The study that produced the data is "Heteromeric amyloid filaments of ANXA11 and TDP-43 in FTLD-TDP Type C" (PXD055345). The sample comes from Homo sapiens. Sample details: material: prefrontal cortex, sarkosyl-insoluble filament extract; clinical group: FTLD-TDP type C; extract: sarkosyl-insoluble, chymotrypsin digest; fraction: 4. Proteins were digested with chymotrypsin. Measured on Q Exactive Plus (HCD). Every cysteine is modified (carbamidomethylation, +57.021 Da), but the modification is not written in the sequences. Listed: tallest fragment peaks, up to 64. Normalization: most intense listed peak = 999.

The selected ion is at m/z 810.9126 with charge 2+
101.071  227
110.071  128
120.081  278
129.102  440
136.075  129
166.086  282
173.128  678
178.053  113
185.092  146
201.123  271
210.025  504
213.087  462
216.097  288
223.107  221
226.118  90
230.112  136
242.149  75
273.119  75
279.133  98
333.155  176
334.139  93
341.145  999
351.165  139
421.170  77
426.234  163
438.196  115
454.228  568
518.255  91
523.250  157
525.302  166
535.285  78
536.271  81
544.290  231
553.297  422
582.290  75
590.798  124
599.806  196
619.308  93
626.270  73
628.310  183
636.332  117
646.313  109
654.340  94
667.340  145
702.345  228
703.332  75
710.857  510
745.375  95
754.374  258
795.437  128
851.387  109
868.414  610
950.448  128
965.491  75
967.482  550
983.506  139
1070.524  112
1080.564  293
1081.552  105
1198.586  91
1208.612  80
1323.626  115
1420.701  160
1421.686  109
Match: SLPDQLVNKSTSQGF - near certain, 99%
Mods: none
Formula: C70H113N19O25
Theoretical neutral mass: 1619.8155 Da
Share of listed intensity explained: 68%
Backbone bonds with an ion: 11 of 14
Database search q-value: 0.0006
From protein: Septin-11 (SEPTIN11, Q9NVA2)
Species: Homo sapiens
Order taken from the database: S1-L2, P3-D4, S10-T11
Peak labels: 101.071: Imm-Q, 120.081: Imm-F, 166.086: y1, 173.128: a2, 185.092: int(PD-CO), 201.123: b2, 213.087: int(PD), 216.097: int(SQ), 223.107: y2, 242.149: int(QL), 273.119: int(SQG), 333.155: y3-H2O, 334.139: y3-NH3, 341.145: int(PDQ), 351.165: y3, 421.170: y4-NH3, 438.196: y4, 454.228: int(LPDQ), 523.250: b5-H2O, 553.297: int(PDQLV), 626.270: y6, 636.332: b6-H2O, 654.340: b6, 667.340: int(PDQLVN), 702.345: y13-NH3²⁺, 710.857: y13²⁺, 754.374: y7, 851.387: y8-NH3, 868.414: y8, 950.448: y9-NH3, 967.482: y9, 1080.564: y10, 1208.612: y11, 1420.701: y13